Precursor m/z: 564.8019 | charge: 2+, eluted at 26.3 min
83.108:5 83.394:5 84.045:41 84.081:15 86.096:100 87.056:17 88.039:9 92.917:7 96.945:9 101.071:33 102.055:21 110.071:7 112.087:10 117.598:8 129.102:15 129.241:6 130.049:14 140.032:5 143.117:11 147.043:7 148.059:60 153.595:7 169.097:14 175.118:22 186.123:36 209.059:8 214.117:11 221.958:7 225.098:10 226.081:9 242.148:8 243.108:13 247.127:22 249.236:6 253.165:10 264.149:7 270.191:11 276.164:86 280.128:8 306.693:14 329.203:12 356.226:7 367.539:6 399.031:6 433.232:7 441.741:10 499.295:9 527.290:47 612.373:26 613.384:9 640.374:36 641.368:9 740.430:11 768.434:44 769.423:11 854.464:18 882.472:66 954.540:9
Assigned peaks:
E-H2O immonium	84.045
L/I immonium	86.096
N immonium	87.056
Q immonium	101.071
E immonium	102.055
R-NH3 immonium	112.087
y1-H2O	130.049
y1	148.059
NV-CO internal	186.123
NV internal	214.117
QI internal	242.148
QN internal	243.108
y2	247.127
b2-NH3	253.165
b4++	264.149
b2	270.191
b7-NH3++	433.232
b7++	441.741
a4	499.295
b4	527.290
b5	640.374
b6	768.434
b7	882.472
Best match: IREQIQNVE
Chance of being right: 0.99
Theoretical neutral mass: 1127.5935 Da
Error: -3.8 ppm
Share of listed intensity explained: 60%
Backbone bonds with an ion: 6 of 8
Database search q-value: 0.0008
Protein: Stress-induced protein (NITMOv2_2080, A0A0K2GD28)
Protein positions: 281-289
Order not fixed by the main ion series: I1-R2, E3-Q4

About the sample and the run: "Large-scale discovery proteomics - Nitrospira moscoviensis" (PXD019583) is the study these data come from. The biological material was derived from Nitrospira moscoviensis. Digestion enzyme: trypsin. Spectra from Q Exactive.